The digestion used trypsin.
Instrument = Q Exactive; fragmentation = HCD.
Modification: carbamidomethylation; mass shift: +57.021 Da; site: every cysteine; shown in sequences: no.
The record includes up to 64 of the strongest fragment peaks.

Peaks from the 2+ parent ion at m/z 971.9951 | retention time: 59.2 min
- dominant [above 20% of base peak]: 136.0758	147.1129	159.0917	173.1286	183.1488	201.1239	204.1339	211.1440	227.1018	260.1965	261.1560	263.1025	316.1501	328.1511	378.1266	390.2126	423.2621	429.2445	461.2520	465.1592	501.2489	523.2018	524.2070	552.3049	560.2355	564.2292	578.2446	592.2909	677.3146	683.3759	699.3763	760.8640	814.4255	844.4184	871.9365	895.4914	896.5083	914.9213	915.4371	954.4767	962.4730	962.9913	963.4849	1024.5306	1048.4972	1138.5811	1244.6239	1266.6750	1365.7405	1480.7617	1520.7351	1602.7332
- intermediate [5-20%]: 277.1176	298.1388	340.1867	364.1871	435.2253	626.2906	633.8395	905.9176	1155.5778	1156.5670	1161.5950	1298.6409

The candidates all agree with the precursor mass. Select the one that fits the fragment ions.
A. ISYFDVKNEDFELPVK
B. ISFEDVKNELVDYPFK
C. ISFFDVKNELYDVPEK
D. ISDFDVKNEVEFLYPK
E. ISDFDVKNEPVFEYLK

The answer is E.

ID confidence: confident, 99%
Annotation: 147.1129 (y1), 260.1965 (y2), 423.2621 (y3), 552.3049 (y4), 699.3763 (y5), 895.4914 (y7), 1024.5306 (y8), 1138.5811 (y9), 1266.6750 (y10), 633.8395 (y10(2+)), 1365.7405 (y11), 683.3759 (y11(2+)), 1480.7617 (y12), 814.4255 (y13(2+)), 871.9365 (y14(2+)), 201.1239 (b2), 316.1501 (b3), 578.2446 (b5), 677.3146 (b6), 1048.4972 (b9), 1244.6239 (b11), 1520.7351 (b13), 760.8640 (b13(2+)), 298.1388 (b3-H2O), 560.2355 (b5-H2O), 173.1286 (a2), 962.9913 (precursor-H2O(2+)), 963.4849 (precursor-NH3(2+)), 227.1018 (EP internal), 263.1025 (DF internal), 277.1176 (FE internal), 465.1592 (SDFD internal), 136.0758 (Y immonium)